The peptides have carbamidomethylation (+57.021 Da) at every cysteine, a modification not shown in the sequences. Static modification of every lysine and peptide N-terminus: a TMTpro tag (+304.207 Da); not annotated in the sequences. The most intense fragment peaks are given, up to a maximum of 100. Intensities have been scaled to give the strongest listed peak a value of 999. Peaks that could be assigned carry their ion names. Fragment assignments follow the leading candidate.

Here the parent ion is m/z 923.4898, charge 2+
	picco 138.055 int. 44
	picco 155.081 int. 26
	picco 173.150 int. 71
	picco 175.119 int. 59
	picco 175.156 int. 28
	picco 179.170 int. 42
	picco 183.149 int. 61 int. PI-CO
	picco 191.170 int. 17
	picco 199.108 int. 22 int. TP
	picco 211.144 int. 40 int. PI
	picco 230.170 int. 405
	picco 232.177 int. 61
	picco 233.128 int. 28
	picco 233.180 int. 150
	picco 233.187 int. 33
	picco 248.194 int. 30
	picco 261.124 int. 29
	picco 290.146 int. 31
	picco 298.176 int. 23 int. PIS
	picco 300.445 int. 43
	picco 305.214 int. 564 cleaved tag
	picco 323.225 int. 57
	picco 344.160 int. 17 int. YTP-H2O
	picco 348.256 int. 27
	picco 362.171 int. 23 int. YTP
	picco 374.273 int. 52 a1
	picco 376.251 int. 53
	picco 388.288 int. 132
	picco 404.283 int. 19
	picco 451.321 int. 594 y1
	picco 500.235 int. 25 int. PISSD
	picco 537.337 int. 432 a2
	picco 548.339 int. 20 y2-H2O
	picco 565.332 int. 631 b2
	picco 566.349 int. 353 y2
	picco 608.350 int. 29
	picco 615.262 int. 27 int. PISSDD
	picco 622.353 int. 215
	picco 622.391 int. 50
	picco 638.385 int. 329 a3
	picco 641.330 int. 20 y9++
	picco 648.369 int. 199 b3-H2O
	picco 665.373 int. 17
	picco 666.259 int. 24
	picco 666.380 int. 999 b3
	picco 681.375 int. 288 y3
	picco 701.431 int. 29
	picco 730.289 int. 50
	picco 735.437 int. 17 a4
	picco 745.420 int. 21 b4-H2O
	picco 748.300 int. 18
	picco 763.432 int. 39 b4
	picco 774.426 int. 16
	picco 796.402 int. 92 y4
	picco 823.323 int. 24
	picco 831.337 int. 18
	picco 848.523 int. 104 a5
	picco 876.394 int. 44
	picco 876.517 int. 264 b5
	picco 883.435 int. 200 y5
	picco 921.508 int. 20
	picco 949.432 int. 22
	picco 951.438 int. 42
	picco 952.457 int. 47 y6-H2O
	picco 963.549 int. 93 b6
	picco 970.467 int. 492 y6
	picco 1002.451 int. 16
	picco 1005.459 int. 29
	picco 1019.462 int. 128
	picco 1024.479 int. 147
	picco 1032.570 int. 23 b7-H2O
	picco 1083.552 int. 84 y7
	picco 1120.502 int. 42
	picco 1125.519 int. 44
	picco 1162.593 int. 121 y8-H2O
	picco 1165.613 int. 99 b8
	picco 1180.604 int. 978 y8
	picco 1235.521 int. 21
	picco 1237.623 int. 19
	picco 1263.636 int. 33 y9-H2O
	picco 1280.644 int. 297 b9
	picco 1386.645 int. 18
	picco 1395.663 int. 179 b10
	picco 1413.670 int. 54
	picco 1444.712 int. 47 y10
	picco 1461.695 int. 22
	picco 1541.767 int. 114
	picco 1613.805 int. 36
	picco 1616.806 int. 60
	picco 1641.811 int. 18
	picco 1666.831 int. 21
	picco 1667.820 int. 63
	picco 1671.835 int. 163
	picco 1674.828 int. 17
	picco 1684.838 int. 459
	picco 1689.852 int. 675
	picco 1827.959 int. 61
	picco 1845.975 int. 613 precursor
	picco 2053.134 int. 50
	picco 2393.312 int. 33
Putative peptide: PYTPISSDDDK
Reliability: 99%
Modifications: only the fixed ones
Molecular formula: C69[13C]14H130N14[15N]4O28
Precursor mass error: -0.1 ppm
Explained intensity: 67%
Bonds covered: 10 of 10
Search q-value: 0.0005
Organism: Homo sapiens

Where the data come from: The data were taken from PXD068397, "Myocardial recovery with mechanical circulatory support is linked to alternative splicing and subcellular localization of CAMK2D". The sample originates from Homo sapiens. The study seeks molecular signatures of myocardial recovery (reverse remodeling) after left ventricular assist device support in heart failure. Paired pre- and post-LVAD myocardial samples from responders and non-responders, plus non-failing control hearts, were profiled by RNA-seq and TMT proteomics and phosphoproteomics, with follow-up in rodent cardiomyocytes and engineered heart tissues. Proteins were subjected to digestion with trypsin. Recorded on Q Exactive HF-X. Multiply charged fragments may be listed at their singly charged m/z, since the data were charge-deconvoluted.